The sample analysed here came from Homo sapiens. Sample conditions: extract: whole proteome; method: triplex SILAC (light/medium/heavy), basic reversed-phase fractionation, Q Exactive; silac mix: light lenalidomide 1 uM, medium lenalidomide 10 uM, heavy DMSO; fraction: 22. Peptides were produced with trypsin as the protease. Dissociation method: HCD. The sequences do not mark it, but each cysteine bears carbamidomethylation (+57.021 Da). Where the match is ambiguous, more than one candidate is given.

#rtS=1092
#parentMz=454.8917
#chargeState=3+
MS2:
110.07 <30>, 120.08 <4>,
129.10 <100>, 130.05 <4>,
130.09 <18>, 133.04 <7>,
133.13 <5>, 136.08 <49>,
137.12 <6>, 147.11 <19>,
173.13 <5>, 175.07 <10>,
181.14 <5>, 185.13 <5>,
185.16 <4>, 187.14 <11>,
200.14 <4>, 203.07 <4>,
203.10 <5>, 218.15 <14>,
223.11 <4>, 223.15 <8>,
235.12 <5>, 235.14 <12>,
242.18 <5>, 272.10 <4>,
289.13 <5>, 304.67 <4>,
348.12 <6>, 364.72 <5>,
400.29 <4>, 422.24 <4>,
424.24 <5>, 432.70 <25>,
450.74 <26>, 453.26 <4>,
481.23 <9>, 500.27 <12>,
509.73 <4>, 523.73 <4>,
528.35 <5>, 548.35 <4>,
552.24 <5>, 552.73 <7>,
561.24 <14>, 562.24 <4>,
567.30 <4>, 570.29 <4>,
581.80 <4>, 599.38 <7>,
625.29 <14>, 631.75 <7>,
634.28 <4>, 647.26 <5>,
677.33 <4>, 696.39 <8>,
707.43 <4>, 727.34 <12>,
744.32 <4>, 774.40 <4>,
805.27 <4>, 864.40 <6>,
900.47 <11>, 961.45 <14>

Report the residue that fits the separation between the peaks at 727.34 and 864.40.
Peak-to-peak difference 137.06; matches histidine (H), residue mass 137.06.

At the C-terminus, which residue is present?
Lysine [K].

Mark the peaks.
147.11 [y_1 +K], 218.15 [y_2 +A], 567.30 [y_5 +SYV], 727.34 [y_6 +C], 864.40 [y_7 +H], 432.70 [y_7(2+)], 961.45 [y_8 +P], 481.23 [y_8(2+)], 561.24 [y_9(2+) +C], 625.29 [y_10(2+) +K], 242.18 [b_2 +LK], 523.73 [b_8(2+)], 129.10 [y_1-18], 130.09 [y_1-17], 200.14 [y_2-18], 552.24 [y_9-18(2+)], 552.73 [y_9-17(2+)], 235.12 [int(PH)], 289.13 [int(KC)], 110.07 [imm. H], 133.04 [imm. C(cam)], 136.08 [imm. Y]

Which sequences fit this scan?
- LKCPHCSYVAK - 99%

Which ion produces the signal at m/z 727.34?
The peak at m/z 727.34 is the ion y_6, which here means the last 6 residues (CSYVAK), charge 1+.

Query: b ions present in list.
b2 and b8.

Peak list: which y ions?
y1, y2, y5, y6, y7, y8, y9 and y10.

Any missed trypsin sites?
1 in total, after K2.